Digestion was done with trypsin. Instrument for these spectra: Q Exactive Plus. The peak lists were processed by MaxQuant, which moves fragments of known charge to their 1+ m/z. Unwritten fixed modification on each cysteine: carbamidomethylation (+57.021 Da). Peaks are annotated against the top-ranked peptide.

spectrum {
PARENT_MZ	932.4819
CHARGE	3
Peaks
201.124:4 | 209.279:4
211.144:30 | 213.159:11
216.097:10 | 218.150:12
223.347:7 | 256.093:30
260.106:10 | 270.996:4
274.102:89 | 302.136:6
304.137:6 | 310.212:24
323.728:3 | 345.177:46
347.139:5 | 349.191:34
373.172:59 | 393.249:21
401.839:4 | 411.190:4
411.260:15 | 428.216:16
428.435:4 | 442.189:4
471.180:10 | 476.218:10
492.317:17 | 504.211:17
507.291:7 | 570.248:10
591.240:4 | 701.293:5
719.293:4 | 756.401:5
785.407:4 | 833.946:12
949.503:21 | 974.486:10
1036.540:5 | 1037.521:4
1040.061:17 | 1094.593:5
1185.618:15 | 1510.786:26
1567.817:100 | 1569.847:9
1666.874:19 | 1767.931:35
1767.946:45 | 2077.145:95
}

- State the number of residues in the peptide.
  Length: 27 residues.

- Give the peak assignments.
  y_2 = 218.15, y_3 = 349.19, y_9 = 949.50, y_11 = 1185.62, y_14 = 1510.79, y_15 = 1567.82, y_16 = 1666.87, y_16^2+ = 833.95, y_17 = 1767.93, y_20 = 2077.15, b_3 = 274.10, b_4 = 373.17, b_5 = 504.21, b_6 = 591.24, b_7 = 719.29, y_2-NH3 = 201.12, y_21-NH3^2+ = 1094.59, b_3-H2O = 256.09, b_7-H2O = 701.29, a_4 = 345.18, a_5 = 476.22, int. PL = 211.14, int. LV = 213.16, int. SQ = 216.10, int. SDV = 302.14, int. PLV = 310.21, int. MSQ = 347.14, int. PLVT = 411.26

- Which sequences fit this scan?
  ASDVMSQPLVTVGPEVHVSEASLIMAK
Estimated confidence: 0.99
Alternatives: nothing close

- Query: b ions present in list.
  b3, b4, b5, b6 and b7.

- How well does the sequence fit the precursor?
  From the calculated m/z, 932.4821, an error of -0.2 ppm follows.

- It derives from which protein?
  Putative CBS domain-containing signal transduction (NVIE_024740, A0A060HML9), residues 77 to 103.